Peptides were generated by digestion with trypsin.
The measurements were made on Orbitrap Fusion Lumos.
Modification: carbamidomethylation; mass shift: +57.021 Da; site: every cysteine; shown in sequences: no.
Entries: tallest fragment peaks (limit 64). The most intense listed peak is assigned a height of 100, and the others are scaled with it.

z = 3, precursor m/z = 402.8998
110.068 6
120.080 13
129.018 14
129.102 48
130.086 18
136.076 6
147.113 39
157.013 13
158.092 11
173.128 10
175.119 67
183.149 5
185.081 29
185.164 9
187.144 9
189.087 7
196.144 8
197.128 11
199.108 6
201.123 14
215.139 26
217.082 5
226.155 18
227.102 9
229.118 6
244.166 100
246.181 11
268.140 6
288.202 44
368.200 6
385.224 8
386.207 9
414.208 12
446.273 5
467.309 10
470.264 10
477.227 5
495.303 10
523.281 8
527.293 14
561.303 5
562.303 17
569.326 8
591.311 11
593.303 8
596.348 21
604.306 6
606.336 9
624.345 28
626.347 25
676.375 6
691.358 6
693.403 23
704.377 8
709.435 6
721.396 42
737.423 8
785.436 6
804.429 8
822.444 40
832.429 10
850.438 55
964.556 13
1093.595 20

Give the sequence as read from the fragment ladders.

The precursor sits at m/z 402.8998 with charge 3+, so the neutral mass is 1205.678 Da.

Here is the y series, read from the C-terminus and starting from water plus a proton (19.018):
y1 147.113: +128.095 = K
y2 244.166: +97.053 = P
y4 470.264: +226.098 = tentatively E + P, order unknown
y(n) 964.556: +494.292 = an unassigned stretch
y(n) 1093.595: +129.039 = E
Going from the last y ion to the whole peptide (MH+): 113.09 = L/I

The b ions, taken from the N-terminus, build up from a proton (1.007):
b(n) 527.293: +526.286 = an unassigned stretch
b(n) 624.345: +97.052 = P
b(n) 737.423: +113.078 = L/I

Across the two ladders, b 527.293 to the complement of y 964.556: 284.16 = tentatively Q + R, order unknown

Reading, N- to C-terminus: LE<284.16>PL<226.098>PK (unresolved stretches are given as masses). Mass does not tell L from I, so L stands for either.

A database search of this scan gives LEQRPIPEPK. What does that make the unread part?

QR accounts for the 284.16 gap (calc. 284.160).
PE accounts for the 226.098 gap (calc. 226.095).
The whole peptide comes to 1205.677 Da, against 1205.678 measured.

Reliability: very strong, 99%
Peak identities: y2 = 244.166, y1-H2O = 129.102, y1 = 147.113, b5 = 624.345, a2 = 215.139, a5 = 596.348, y9 = 1093.595, y1-NH3 = 130.086, y2-H2O = 226.155, b4 = 527.293, y8 = 964.556, EQR internal = 414.208, y4 = 470.264, QRPI internal = 495.303, b5-H2O = 606.336, b6 = 737.423, a6 = 709.435